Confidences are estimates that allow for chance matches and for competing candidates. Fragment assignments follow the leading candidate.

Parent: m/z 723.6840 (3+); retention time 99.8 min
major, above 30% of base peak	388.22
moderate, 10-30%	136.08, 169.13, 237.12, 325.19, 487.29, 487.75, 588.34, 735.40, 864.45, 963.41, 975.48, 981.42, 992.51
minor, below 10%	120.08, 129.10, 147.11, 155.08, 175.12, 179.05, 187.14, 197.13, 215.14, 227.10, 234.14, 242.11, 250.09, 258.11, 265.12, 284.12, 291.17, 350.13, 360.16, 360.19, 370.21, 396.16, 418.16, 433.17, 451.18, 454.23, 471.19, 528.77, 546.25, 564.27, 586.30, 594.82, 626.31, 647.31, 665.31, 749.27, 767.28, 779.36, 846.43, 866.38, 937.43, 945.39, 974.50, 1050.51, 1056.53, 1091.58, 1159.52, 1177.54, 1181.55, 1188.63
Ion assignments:
y1: 147.11
y2: 234.14
y3: 291.17
y4: 388.22
y5: 487.29
y6: 588.34
y7: 735.40
y8: 864.45
y9: 992.51
y10: 1091.58
y11: 1188.63
y11++: 594.82
b2: 215.14
b5: 564.27
b6: 665.31
b8: 779.36
b10: 981.42
b12: 1177.54
y1-H2O: 129.10
y4-H2O: 370.21
y8-H2O: 846.43
y9-H2O: 974.50
y9-NH3: 975.48
y9-H2O++: 487.75
y11-NH3++: 586.30
b2-H2O: 197.13
b3-H2O: 360.19
b5-H2O: 546.25
b6-H2O: 647.31
b10-H2O: 963.41
b12-H2O: 1159.52
a2: 187.14
int(PG): 155.08
int(TY-CO): 237.12
int(PGS): 242.11
int(QE): 258.11
int(TY): 265.12
int(PVQ): 325.19
int(YGE): 350.13
int(TYGE): 451.18
int(PVQE): 454.23
imm(F): 120.08
imm(Y): 136.08
Assignment: ITYGETGGN[Deamidated]SPVQEFTVPGSK
Assignment confidence: 95%
Molecular formula: C95H145N23O35 | Calculated monoisotopic mass: 2168.0273 Da | Precursor error: +1.3 ppm | Matched intensity: 83% | Bonds covered: 15 of 20 | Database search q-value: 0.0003 | Protein: Fibronectin (FN1, P02751) | Position in protein: 1571-1591 | Protein's organism: Homo sapiens | Precursor neutral mass: 2168.030 Da | Order not shown by the fragments: I1-T2, Y3-E5, N9-S10

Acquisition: Sampled organism(s): Homo sapiens. Enzymatic digestion was performed using trypsin. Tandem mass spectra were obtained on Orbitrap Fusion Lumos by means of HCD fragmentation.